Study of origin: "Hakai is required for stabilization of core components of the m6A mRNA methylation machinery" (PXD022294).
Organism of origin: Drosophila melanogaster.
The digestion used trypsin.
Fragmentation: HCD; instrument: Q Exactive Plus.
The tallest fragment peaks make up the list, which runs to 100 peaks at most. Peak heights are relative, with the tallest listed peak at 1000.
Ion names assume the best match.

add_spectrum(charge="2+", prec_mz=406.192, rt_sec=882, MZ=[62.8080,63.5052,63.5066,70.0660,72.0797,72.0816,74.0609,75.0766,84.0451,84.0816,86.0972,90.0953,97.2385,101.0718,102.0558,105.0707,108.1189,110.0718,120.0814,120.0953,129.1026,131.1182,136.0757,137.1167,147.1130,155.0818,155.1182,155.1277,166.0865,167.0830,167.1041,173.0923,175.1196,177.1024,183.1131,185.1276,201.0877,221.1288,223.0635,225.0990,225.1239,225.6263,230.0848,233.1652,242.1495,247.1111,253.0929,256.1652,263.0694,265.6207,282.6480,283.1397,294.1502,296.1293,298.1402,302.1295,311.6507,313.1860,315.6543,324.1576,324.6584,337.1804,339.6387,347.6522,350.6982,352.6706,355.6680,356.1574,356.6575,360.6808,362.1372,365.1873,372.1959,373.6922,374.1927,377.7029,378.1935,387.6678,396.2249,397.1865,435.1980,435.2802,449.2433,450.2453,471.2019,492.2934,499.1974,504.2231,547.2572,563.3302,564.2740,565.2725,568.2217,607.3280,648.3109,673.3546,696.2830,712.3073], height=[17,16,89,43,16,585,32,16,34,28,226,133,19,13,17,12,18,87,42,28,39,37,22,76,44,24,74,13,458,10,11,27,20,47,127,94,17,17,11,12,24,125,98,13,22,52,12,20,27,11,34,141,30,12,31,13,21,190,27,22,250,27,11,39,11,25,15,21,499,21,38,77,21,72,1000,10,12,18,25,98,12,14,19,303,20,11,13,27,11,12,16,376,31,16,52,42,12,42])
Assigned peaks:
  185.1276 y1 +R[Label:13C(6)15N(4)]
  242.1495 y2 +G
  313.1860 y3 +A
  450.2453 y4 +H
  225.6263 y4++
  355.6680 y6++ +ME
  362.1372 b3 +TME
  499.1974 b4 +H
  225.1239 y2-NH3
  74.0609 a1
  471.2019 a4
  397.1865 parent-H2O++
  84.0451 imm. E-H2O
  102.0558 imm. E
  110.0718 imm. H
Peptide call: TMEHAGR[Label:13C(6)15N(4)]
Assignment confidence: 0.55